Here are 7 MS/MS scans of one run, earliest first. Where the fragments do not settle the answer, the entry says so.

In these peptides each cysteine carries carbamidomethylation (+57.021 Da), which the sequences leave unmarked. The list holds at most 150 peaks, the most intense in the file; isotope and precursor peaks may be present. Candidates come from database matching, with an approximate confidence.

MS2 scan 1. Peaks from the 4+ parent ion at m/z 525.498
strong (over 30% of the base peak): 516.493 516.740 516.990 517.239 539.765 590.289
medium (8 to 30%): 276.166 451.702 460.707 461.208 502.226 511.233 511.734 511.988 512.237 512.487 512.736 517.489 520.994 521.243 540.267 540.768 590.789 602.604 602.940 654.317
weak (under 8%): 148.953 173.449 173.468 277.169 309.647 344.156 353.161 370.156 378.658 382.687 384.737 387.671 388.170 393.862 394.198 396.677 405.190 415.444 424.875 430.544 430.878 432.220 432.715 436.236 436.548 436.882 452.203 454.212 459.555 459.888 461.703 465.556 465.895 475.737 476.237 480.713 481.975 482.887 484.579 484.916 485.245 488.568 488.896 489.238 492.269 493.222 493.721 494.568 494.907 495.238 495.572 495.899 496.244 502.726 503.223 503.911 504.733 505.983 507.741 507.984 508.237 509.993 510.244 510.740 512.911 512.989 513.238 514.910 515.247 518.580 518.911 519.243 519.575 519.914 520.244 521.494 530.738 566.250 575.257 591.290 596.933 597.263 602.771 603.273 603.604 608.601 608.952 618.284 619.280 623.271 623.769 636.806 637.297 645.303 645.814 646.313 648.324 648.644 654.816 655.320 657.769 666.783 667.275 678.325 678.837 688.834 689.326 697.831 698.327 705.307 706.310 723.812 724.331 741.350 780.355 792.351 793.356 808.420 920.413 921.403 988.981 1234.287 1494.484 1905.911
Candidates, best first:
- SRTGSESSQTGASATSGRN(deam)TR (0.98)
Formula: C78H135N31O37 | Matched intensity: 41% | Taxon: Mus musculus
Peak labels: 539.765 y11^2+ | 590.289 y12^2+ | 511.233 b10^2+ | 540.267 y11^2+ isotope | 590.789 y12^2+ isotope | 460.707 b9^2+ | 511.734 b10^2+ isotope | 502.226 b10-H2O^2+ | 520.994 prec-H2O^4+ | 654.317 y13^2+ | 276.166 y2 | 521.243 prec-NH3^4+ | 540.768 y11^2+ 2nd isotope | 461.208 b9^2+ isotope | 451.702 b9-H2O^2+ | 654.816 y13^2+ isotope | 645.303 y13-H2O^2+ | 591.290 y12^2+ 2nd isotope | 396.677 b8^2+ | 618.284 b6 | 387.671 b8-H2O^2+ | 705.307 b7 | 502.726 b10-H2O^2+ isotope | 475.737 y9^2+ | 494.568 y15^3+ | 645.814 y13-NH3^2+ | 452.203 b9-H2O^2+ isotope | 619.280 y19^3+ | 393.862 y12^3+ | 697.831 y14^2+ | 465.556 y14^3+ | 575.257 b12^2+ | 476.237 y9^2+ isotope | 689.326 y14-NH3^2+ | 688.834 y14-H2O^2+ | 521.494 prec-NH3^4+ isotope | 792.351 b8 | 530.738 b11-H2O^2+ | 432.220 y8^2+ | 566.250 b12-H2O^2+ | 741.350 y15^2+ | 503.223 b10-H2O^2+ 2nd isotope | 353.161 b7^2+ | 465.895 y14^3+ isotope | 655.320 y13^2+ 2nd isotope | 698.327 y14^2+ isotope | 344.156 b7-H2O^2+ | 920.413 b9 | 646.313 y13-NH3^2+ isotope | 706.310 b7 isotope | 489.238 b5 | 436.548 y13^3+ | 494.907 y15^3+ isotope | 793.356 b8 isotope | 394.198 y12^3+ isotope | 309.647 b6^2+ | 388.170 b8-H2O^2+ isotope | 608.601 b19^3+ | 277.169 y2 isotope

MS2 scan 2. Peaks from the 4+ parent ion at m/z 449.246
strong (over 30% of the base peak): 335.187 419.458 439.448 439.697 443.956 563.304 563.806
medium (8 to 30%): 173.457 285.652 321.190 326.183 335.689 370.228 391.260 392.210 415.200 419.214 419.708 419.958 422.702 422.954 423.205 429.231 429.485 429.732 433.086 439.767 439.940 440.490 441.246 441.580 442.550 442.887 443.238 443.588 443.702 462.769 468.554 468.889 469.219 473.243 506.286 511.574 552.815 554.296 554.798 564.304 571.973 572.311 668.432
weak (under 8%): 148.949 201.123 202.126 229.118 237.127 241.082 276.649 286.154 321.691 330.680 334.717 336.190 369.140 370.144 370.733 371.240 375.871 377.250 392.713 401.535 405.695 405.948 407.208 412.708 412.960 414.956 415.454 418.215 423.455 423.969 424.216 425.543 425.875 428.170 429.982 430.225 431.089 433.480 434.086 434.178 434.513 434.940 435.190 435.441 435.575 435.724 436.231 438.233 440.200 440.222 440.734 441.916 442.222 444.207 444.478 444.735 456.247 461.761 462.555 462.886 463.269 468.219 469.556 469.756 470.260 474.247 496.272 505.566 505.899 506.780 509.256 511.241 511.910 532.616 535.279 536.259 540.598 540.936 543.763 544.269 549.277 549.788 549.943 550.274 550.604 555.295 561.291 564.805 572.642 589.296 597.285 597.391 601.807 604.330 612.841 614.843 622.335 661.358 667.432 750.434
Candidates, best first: none found

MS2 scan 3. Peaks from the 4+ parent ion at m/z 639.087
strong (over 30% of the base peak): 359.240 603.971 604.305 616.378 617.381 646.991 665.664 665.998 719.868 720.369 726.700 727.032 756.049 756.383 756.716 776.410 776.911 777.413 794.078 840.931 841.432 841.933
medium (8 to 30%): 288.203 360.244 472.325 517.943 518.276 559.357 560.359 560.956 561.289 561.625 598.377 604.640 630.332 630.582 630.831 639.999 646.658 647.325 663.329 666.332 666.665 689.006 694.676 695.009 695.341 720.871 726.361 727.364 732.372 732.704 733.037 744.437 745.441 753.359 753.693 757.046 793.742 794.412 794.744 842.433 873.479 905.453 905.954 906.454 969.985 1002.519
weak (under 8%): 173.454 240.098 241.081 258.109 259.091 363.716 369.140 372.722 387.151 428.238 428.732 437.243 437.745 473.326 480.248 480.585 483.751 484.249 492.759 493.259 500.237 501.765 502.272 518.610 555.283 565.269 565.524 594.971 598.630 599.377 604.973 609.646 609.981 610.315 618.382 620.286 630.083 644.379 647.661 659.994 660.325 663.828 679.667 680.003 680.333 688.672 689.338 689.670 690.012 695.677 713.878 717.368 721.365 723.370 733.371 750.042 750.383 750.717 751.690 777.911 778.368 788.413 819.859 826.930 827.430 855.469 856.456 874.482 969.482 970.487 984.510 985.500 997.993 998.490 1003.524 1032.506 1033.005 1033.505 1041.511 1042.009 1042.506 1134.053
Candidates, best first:
- KLDPAQSAS(fo)RENLLEEQGSIALR (0.65)
- KLDPAQS(fo)ASRENLLEEQGSIALR (0.15)
The peaks do not settle the modification site.
Peak labels (first sequence): 616.378 y6 | 776.410 b14^2+ | 841.432 b15^2+ isotope | 840.931 b15^2+ | 776.911 b14^2+ isotope | 719.868 b13^2+ | 359.240 y3 | 720.369 b13^2+ isotope | 756.383 b21^3+ isotope | 665.998 b18^3+ isotope | 841.933 b15^2+ 2nd isotope | 604.305 b16^3+ isotope | 756.716 b21^3+ 2nd isotope | 777.413 b14^2+ 2nd isotope | 603.971 b16^3+ | 665.664 b18^3+ | 794.078 b22^3+ isotope | 617.381 y6 isotope | 756.049 b21^3+ | 646.991 b17^3+ isotope | 666.332 b18^3+ 2nd isotope | 794.412 b22^3+ 2nd isotope | 646.658 b17^3+ | 559.357 y5 | 695.009 b19^3+ isotope | 472.325 y4 | 720.871 b13^2+ 2nd isotope | 744.437 y7 | 604.640 b16^3+ 2nd isotope | 905.954 b16^2+ isotope | 560.956 b15^3+ | 561.289 b15^3+ isotope | 694.676 b19^3+ | 905.453 b16^2+ | 793.742 b22^3+ | 732.704 b20^3+ isotope | 288.203 y2 | 733.037 b20^3+ 2nd isotope | 647.325 b17^3+ 2nd isotope | 695.341 b19^3+ 2nd isotope | 518.276 b14^3+ isotope | 517.943 b14^3+ | 757.046 b21^3+ 3rd isotope | 906.454 b16^2+ 2nd isotope | 561.625 b15^3+ 2nd isotope | 794.744 b22^3+ 3rd isotope | 842.433 b15^2+ 3rd isotope | 732.372 b20^3+ | 663.329 b12^2+ | 873.479 y8 | 560.359 y5 isotope | 745.441 y7 isotope | 360.244 y3 isotope | 666.665 b18^3+ 3rd isotope | 969.985 b17^2+ isotope | 1002.519 y9 | 387.151 internal-EEQ | 437.243 y8^2+ | 777.911 b14^2+ 3rd isotope | 1033.005 b19-H2O^2+ isotope | 501.765 y9^2+ | 473.326 y4 isotope | 372.722 y7^2+ | 663.828 b12^2+ isotope | 618.382 y6 2nd isotope | 1033.505 b19-H2O^2+ 2nd isotope | 363.716 y7-H2O^2+ | 969.482 b17^2+ | 856.456 y8-NH3 | 492.759 y9-H2O^2+ | 1032.506 b19-H2O^2+ | 369.140 internal-EEQ-H2O | 518.610 b14^3+ 2nd isotope | 733.371 b20^3+ 3rd isotope | 500.237 internal-LEEQ | 855.469 y8-H2O | 1042.009 b19^2+ isotope | 240.098 internal-EQ-H2O | 985.500 y9-NH3 | 258.109 internal-EQ | 695.677 b19^3+ 3rd isotope | 428.732 y8-NH3^2+ | 984.510 y9-H2O | 259.091 internal-EE | 874.482 y8 isotope | 604.973 b16^3+ 3rd isotope | 970.487 b17^2+ 2nd isotope | 1003.524 y9 isotope | 480.248 b13^3+ | 647.661 b17^3+ 3rd isotope | 437.745 y8^2+ isotope | 428.238 y8-H2O^2+ | 493.259 y9-H2O^2+ isotope | 1041.511 b19^2+ | 998.490 b18^2+ isotope | 480.585 b13^3+ isotope | 1042.506 b19^2+ 2nd isotope | 241.081 internal-EE-H2O | 723.370 b7-NH3 | 997.993 b18^2+

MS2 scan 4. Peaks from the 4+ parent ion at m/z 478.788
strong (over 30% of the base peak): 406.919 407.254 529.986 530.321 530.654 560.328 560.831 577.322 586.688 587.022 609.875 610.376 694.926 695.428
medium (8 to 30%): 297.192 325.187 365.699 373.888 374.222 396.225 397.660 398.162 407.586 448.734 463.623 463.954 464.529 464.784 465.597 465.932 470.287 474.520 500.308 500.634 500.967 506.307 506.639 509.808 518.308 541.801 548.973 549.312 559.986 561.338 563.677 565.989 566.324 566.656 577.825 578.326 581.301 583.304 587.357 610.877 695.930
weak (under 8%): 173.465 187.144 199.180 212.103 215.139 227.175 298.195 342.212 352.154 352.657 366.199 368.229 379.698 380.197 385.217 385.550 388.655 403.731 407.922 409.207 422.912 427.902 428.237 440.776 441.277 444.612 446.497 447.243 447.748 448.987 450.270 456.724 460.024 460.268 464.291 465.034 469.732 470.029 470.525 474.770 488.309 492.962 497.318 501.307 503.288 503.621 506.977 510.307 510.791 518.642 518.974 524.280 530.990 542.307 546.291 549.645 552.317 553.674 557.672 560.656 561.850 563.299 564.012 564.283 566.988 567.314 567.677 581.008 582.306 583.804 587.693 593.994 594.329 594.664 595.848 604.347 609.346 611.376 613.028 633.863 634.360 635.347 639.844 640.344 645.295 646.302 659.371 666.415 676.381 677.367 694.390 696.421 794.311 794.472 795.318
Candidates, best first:
- GPGLAQGLPQLHSLVLRR (0.99)
Formula: C85H146N28O22 | Matched intensity: 51% | Taxon: Mus musculus | Termini: one end was not made by the enzyme
Peak labels: 609.875 y10^2+ | 610.376 y10^2+ isotope | 530.321 y14^3+ isotope | 529.986 y14^3+ | 406.919 y10^3+ | 587.022 y16^3+ isotope | 407.254 y10^3+ isotope | 586.688 y16^3+ | 694.926 y12^2+ | 695.428 y12^2+ isotope | 530.654 y14^3+ 2nd isotope | 610.877 y10^2+ 2nd isotope | 587.357 y16^3+ 2nd isotope | 297.192 a4 | 325.187 b4 | 407.586 y10^3+ 2nd isotope | 581.301 b7 | 695.930 y12^2+ 2nd isotope | 463.623 y12^3+ | 396.225 b5 | 463.954 y12^3+ isotope | 506.307 y13^3+ | 464.784 y17^4+ isotope | 506.639 y13^3+ isotope | 464.529 y17^4+ | 506.977 y13^3+ 2nd isotope | 464.291 y12^3+ 2nd isotope | 530.990 y14^3+ 3rd isotope | 611.376 y10^2+ 3rd isotope | 488.309 y8-H2O^2+ | 440.776 y7^2+ | 465.034 y17^4+ 2nd isotope | 694.390 b8 | 587.693 y16^3+ 3rd isotope | 563.299 b7-H2O | 368.229 a5 | 524.280 b6 | 212.103 b3 | 497.318 y8^2+ | 582.306 b7 isotope | 298.195 a4 isotope | 564.283 b7-NH3 | 676.381 b8-H2O | 666.415 y11^2+ | 444.612 y11^3+ | 567.677 y15^3+ | 441.277 y7^2+ isotope | 407.922 y10^3+ 3rd isotope | 677.367 b8-NH3 | 794.472 y14^2+

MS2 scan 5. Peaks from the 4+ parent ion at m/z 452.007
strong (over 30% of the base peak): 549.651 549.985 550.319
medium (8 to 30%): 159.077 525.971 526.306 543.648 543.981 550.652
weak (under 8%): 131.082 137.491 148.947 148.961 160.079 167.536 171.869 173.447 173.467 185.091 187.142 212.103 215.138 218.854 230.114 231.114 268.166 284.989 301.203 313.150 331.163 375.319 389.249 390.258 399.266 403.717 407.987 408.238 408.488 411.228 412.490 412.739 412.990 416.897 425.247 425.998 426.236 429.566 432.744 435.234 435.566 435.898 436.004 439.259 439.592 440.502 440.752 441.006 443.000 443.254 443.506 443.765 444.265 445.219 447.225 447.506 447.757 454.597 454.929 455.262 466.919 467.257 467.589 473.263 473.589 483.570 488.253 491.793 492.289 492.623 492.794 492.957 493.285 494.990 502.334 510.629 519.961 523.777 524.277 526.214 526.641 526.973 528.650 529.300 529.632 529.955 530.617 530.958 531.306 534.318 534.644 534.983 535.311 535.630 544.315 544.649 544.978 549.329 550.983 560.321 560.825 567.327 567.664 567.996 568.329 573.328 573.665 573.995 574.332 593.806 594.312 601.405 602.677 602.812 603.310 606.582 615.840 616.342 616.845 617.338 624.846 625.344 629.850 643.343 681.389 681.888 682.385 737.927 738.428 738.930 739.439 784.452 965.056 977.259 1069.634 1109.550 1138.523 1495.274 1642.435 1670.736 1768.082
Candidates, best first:
- SAATLIT(fo)HPFHVITLR (0.85)
Formula: C83H133N23O22 | Matched intensity: 81% | Taxon: Mus musculus
Peak labels: 549.985 y14^3+ isotope | 549.651 y14^3+ | 550.319 y14^3+ 2nd isotope | 550.652 y14^3+ 3rd isotope | 526.306 y13^3+ isotope | 525.971 y13^3+ | 159.077 b2 | 526.641 y13^3+ 2nd isotope | 492.289 y12^3+ | 492.623 y12^3+ isotope | 573.328 y15^3+ | 131.082 a2 | 573.665 y15^3+ isotope | 681.389 y11^2+ | 447.506 prec-H2O^4+ | 492.957 y12^3+ 2nd isotope | 526.973 y13^3+ 3rd isotope | 681.888 y11^2+ isotope | 737.927 y12^2+ | 230.114 b3 | 738.428 y12^2+ isotope | 615.840 y10-H2O^2+ | 616.342 y10-H2O^2+ isotope | 491.793 y8^2+ | 502.334 y4 | 389.249 y3 | 573.995 y15^3+ 2nd isotope | 331.163 b4 | 447.757 prec-NH3^4+ | 412.739 y14^4+ isotope | 738.930 y12^2+ 2nd isotope | 593.806 b11-H2O^2+ | 574.332 y15^3+ 3rd isotope | 301.203 y5^2+ | 412.490 y14^4+ | 602.812 b11^2+ | 603.310 b11^2+ isotope | 682.385 y11^2+ 2nd isotope | 616.845 y10-H2O^2+ 2nd isotope | 160.079 b2 isotope | 624.846 y10^2+ | 412.990 y14^4+ 2nd isotope | 426.236 b5-H2O | 601.405 y5 | 416.897 y10^3+ | 454.597 y11^3+ | 560.321 y9^2+ | 212.103 b3-H2O | 435.234 b12^3+ | 594.312 b11-H2O^2+ isotope | 643.343 b12-H2O^2+ | 313.150 b4-H2O | 560.825 y9^2+ isotope | 215.138 internal-TL | 625.344 y10^2+ isotope

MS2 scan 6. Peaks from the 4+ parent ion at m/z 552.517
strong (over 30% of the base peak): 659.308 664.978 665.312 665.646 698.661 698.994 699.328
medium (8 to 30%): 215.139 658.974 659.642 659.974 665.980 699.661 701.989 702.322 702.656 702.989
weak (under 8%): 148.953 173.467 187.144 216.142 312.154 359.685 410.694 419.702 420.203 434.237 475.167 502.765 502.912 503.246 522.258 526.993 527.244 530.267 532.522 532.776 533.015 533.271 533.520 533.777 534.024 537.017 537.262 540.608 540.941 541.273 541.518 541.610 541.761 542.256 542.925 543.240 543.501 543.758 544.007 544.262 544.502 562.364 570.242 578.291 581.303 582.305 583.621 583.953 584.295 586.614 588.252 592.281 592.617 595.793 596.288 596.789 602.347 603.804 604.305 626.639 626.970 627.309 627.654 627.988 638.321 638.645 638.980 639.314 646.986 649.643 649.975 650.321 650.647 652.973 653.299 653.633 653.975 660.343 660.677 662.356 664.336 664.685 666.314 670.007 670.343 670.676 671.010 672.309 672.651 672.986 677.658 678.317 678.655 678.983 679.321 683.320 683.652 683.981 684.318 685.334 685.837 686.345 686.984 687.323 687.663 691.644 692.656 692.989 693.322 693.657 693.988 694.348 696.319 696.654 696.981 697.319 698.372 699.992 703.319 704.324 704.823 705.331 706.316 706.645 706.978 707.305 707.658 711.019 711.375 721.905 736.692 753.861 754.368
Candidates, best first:
- ITS(fo)EELHYFVQNHFTSAR (0.80)
Peak labels: 665.312 y16^3+ isotope | 698.994 y17^3+ isotope | 665.646 y16^3+ 2nd isotope | 698.661 y17^3+ | 699.328 y17^3+ 2nd isotope | 664.978 y16^3+ | 665.980 y16^3+ 3rd isotope | 699.661 y17^3+ 3rd isotope | 215.139 b2 | 540.608 y13^3+ | 540.941 y13^3+ isotope | 187.144 a2 | 541.273 y13^3+ 2nd isotope | 685.334 y11^2+ | 685.837 y11^2+ isotope | 627.309 y15^3+ 2nd isotope | 626.970 y15^3+ isotope | 678.983 b17^3+ 2nd isotope | 434.237 y4 | 581.303 y5 | 603.804 y10^2+ | 686.345 y11^2+ 2nd isotope | 541.610 y13^3+ 3rd isotope | 588.252 b5 | 626.639 y15^3+ | 583.953 y14^3+ isotope | 683.320 b6-H2O | 503.246 y12^3+ isotope | 583.621 y14^3+ | 604.305 y10^2+ isotope | 216.142 b2 isotope | 530.267 y9^2+ | 502.912 y12^3+ | 754.368 y12^2+ isotope | 679.321 b17^3+ 3rd isotope | 582.305 y5 isotope | 678.655 b17^3+ isotope | 570.242 b5-H2O | 419.702 b7^2+ | 312.154 b3-H2O | 753.861 y12^2+ | 410.694 b7-H2O^2+ | 542.925 b13^3+ | 420.203 b7^2+ isotope | 475.167 internal-TS(fo)EE | 359.685 y6^2+ | 678.317 b17^3+

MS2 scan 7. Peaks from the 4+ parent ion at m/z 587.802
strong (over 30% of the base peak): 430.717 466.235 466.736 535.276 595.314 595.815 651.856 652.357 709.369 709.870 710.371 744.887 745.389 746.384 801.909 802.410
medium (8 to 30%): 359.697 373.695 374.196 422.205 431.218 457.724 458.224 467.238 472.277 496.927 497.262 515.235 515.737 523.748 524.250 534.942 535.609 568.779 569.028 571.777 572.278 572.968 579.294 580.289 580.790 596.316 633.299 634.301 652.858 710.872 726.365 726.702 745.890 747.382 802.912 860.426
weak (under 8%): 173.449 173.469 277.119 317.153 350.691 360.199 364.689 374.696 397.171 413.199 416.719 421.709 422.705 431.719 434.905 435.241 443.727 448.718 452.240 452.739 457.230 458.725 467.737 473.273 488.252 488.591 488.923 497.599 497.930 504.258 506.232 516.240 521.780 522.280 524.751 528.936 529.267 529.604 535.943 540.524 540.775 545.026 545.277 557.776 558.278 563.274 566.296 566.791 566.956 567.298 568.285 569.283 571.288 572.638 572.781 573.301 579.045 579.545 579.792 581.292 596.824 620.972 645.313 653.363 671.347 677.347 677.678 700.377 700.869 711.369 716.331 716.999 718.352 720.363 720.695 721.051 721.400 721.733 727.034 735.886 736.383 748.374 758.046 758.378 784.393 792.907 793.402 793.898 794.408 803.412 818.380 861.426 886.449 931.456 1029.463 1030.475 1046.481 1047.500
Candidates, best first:
- ARFEELNADLFRGT(fo)LDPVEK (0.85)
Formula: C104H162N28O34 | Matched intensity: 84% | Taxon: Mus musculus
Peak labels: 709.369 y12^2+ | 709.870 y12^2+ isotope | 595.314 y10^2+ | 466.235 b8^2+ | 595.815 y10^2+ isotope | 744.887 y13^2+ | 745.389 y13^2+ isotope | 801.909 y14^2+ | 651.856 y11^2+ | 802.410 y14^2+ isotope | 652.357 y11^2+ isotope | 710.371 y12^2+ 2nd isotope | 466.736 b8^2+ isotope | 430.717 b7^2+ | 535.276 y14^3+ isotope | 802.912 y14^2+ 2nd isotope | 534.942 y14^3+ | 633.299 b5 | 745.890 y13^2+ 2nd isotope | 373.695 b6^2+ | 596.316 y10^2+ 2nd isotope | 515.235 b9-NH3^2+ | 523.748 b9^2+ | 457.724 b8-NH3^2+ | 431.218 b7^2+ isotope | 571.777 b10-NH3^2+ | 580.289 b10^2+ | 652.858 y11^2+ 2nd isotope | 535.609 y14^3+ 2nd isotope | 524.250 b9^2+ isotope | 572.278 b10-NH3^2+ isotope | 515.737 b9-NH3^2+ isotope | 580.790 b10^2+ isotope | 374.196 b6^2+ isotope | 710.872 y12^2+ 3rd isotope | 497.262 y13^3+ isotope | 496.927 y13^3+ | 467.238 b8^2+ 2nd isotope | 472.277 y4 | 860.426 b7 | 422.205 b7-NH3^2+ | 458.224 b8-NH3^2+ isotope | 634.301 b5 isotope | 572.968 y15^3+ isotope | 803.412 y14^2+ 3rd isotope | 572.781 b10-NH3^2+ 2nd isotope | 793.402 y14-NH3^2+ | 457.230 b8-H2O^2+ | 793.898 y14-NH3^2+ isotope | 1029.463 b9-NH3 | 535.943 y14^3+ 3rd isotope | 521.780 y9^2+ | 573.301 y15^3+ 2nd isotope | 422.705 b7-NH3^2+ isotope | 431.719 b7^2+ 2nd isotope | 572.638 y15^3+ | 861.426 b7 isotope | 497.599 y13^3+ 2nd isotope | 516.240 b9-NH3^2+ 2nd isotope | 522.280 y9^2+ isotope | 653.363 y11^2+ 3rd isotope | 581.292 b10^2+ 2nd isotope | 524.751 b9^2+ 2nd isotope | 421.709 b7-H2O^2+ | 434.905 y11^3+ | 1030.475 b9-NH3 isotope | 374.696 b6^2+ 2nd isotope | 504.258 b4 | 1046.481 b9 | 488.252 b12^3+ | 792.907 y14-H2O^2+ | 435.241 y11^3+ isotope | 886.449 y8 | 443.727 y8^2+ | 736.383 y13-H2O^2+ isotope | 364.689 b6-H2O^2+ | 571.288 b10-H2O^2+ | 735.886 y13-H2O^2+ | 458.725 b8-NH3^2+ 2nd isotope | 277.119 internal-FE | 317.153 b5^2+ | 497.930 y13^3+ 3rd isotope | 645.313 b11-NH3^2+ | 931.456 b8 | 467.737 b8^2+ 3rd isotope

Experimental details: organism=Mus musculus. Cross-linking mass spectrometry with the MS-cleavable cross-linker DSSO was used to map protein-protein interactions and complex architecture in synaptosome and microsome fractions from mouse hippocampus and cerebellum. Each preparation was fractionated by strong cation exchange and the later, higher-charged fractions were analysed by LC-MS. Protein digestion was performed with trypsin. Spectra from LTQ Orbitrap Elite, fragmentation method CID.